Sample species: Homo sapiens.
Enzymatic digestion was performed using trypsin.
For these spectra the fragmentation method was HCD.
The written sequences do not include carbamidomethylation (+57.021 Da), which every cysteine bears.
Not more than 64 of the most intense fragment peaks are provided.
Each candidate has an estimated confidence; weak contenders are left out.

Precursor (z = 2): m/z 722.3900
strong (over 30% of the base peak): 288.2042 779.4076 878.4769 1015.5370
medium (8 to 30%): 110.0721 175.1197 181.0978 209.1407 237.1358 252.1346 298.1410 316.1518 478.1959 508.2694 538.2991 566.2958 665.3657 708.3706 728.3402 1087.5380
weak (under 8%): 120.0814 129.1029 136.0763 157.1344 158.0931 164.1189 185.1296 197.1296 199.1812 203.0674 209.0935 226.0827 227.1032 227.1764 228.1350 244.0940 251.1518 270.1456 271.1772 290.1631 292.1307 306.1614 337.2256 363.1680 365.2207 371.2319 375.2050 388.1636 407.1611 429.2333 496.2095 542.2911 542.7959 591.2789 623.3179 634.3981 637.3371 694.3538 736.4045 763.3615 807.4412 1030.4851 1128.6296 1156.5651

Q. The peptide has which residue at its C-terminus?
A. Arginine, R.

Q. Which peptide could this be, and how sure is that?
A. DSLIHVAAYADLR (0.90)

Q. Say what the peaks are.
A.
  175.1197 y1
  288.2042 y2
  637.3371 y5
  708.3706 y6
  779.4076 y7
  878.4769 y8
  1015.5370 y9
  508.2694 y9^2
  1128.6296 y10
  203.0674 b2
  316.1518 b3
  429.2333 b4
  566.2958 b5
  665.3657 b6
  736.4045 b7
  807.4412 b8
  1156.5651 b11
  158.0931 y1-17
  271.1772 y2-17
  298.1410 b3-18
  538.2991 a5
  199.1812 internal-LI-28
  209.1407 internal-HV-28
  227.1764 internal-LI
  237.1358 internal-HV
  251.1518 internal-IH
  110.0721 imm H
  136.0763 imm Y

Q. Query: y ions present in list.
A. y1, y2, y5, y6, y7, y8, y9 and y10.

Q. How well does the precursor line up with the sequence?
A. Theoretical m/z 722.3832; mass error +9.5 ppm.